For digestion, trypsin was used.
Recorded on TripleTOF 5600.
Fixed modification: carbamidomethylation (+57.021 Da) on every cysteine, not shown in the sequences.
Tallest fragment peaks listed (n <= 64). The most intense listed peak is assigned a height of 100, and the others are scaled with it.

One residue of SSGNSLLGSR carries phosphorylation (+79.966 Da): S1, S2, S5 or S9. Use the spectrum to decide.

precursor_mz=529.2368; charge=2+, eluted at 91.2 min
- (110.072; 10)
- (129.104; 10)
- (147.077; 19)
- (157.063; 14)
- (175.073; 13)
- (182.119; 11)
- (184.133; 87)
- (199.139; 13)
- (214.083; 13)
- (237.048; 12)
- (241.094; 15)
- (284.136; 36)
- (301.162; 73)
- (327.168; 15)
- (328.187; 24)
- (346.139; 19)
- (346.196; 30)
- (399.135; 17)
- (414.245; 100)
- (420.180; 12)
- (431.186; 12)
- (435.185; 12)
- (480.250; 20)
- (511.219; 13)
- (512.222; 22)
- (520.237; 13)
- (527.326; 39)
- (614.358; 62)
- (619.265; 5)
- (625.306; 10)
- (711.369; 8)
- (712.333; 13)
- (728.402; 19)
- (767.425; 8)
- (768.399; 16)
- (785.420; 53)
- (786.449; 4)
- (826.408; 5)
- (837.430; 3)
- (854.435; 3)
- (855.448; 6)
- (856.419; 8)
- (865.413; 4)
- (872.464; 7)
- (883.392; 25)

Putting the modification on S9 matches y3 at 399.135, y4 at 512.222 and y5 at 625.306; putting it on S5 does not. On the basis of b4 at 346.139, y4 at 512.222 and y8 at 883.392, the site that fits is S9, not S2. Localization to S9 is in line with b4 at 346.139, y4 at 512.222 and y8 at 883.392; localization to S1 is not. Result: site S9, SSGNSLLGS[Phospho]R.

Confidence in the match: 0.99
Peak annotations: {"147.08": "a2", "157.06": "b2-H2O", "175.07": "b2", "214.08": "b3-H2O", "301.16": "y3-H3PO4", "346.14": "b4", "399.14": "y3", "414.25": "y4-H3PO4", "480.25": "parent-H3PO4^2+", "512.22": "y4", "520.24": "parent-H2O^2+", "527.33": "y5-H3PO4", "614.36": "y6-H3PO4", "625.31": "y5", "712.33": "y6", "728.40": "y7-H3PO4", "785.42": "y8-H3PO4", "872.46": "y9-H3PO4", "883.39": "y8"}